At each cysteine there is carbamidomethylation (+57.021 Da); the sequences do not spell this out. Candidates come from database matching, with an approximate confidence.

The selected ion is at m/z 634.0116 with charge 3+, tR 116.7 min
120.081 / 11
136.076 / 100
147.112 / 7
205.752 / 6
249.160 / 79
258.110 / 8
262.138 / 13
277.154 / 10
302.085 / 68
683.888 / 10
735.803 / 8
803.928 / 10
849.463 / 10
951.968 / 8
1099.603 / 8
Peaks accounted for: 136.08 -> immonium Y | 249.16 -> a2+ | 262.14 -> y2+ | 120.08 -> immonium F | 683.89 -> y12++ | 849.46 -> y7+ | 277.15 -> b2+ | 803.93 -> y14-NH3++ | 1099.60 -> y9+ | 147.11 -> y1+
Best match: YLQEPAVHILLDFVDK (confidence 90%)
Modified residues: none | Calculated monoisotopic mass: 1899.0142 Da | Precursor error: -0.6 ppm | Intensity explained: 72% | Bonds covered: 6 of 15 | Measured neutral mass: 1899.013 Da

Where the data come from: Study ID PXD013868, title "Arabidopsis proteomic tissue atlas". Species of origin: Arabidopsis thaliana. Recorded for this sample: strain: Columbia-0; genotype: wild type. The peptides come from proteins digested with trypsin. Note that the data were acquired on Q Exactive HF with HCD fragmentation.